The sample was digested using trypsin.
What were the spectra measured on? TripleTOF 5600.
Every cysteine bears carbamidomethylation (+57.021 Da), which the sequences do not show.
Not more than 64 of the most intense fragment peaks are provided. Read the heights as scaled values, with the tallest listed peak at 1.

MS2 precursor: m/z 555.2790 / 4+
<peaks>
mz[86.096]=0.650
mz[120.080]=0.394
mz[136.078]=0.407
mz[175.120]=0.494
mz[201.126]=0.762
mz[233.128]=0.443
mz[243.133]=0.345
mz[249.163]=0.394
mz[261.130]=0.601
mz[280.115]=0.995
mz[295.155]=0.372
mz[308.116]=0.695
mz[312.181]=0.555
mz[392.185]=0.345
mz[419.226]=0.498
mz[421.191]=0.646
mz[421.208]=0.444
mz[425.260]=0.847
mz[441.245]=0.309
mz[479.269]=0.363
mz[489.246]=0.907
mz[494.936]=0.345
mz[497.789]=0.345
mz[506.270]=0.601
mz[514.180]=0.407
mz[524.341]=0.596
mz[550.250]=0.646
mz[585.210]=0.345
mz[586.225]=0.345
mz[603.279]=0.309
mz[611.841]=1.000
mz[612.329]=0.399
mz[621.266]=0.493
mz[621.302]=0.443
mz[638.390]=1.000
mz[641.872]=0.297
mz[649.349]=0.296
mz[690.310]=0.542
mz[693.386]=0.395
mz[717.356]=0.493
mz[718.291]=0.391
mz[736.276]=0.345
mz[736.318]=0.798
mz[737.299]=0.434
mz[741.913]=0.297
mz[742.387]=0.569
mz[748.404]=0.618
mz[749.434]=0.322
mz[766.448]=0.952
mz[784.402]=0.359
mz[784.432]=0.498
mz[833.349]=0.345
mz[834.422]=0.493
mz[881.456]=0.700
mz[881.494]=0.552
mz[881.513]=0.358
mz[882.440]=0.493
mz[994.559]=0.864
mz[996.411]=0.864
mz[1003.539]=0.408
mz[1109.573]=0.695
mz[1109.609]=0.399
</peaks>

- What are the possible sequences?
  CFLEADPYIDIDQNVLHR, 99%

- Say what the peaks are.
  611.84 is y10^2, 280.12 is a2, 994.56 is y8, 996.41 is b8, 425.26 is y3, 881.46 is y7, 1109.57 is y9, 86.10 is imm(L/I), 421.19 is b3, 312.18 is y2, 175.12 is y1, 621.27 is b5, 136.08 is imm(Y), 120.08 is imm(F), 718.29 is b6-18, 295.16 is y2-17, 392.19 is int YID, 494.94 is y12^3, 833.35 is b7

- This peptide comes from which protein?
  CD109 antigen (CD109, Q6YHK3), residues 995 to 1012.

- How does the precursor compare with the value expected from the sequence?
  The calculated m/z equals 555.2704; accordingly, the error equals +15.5 ppm.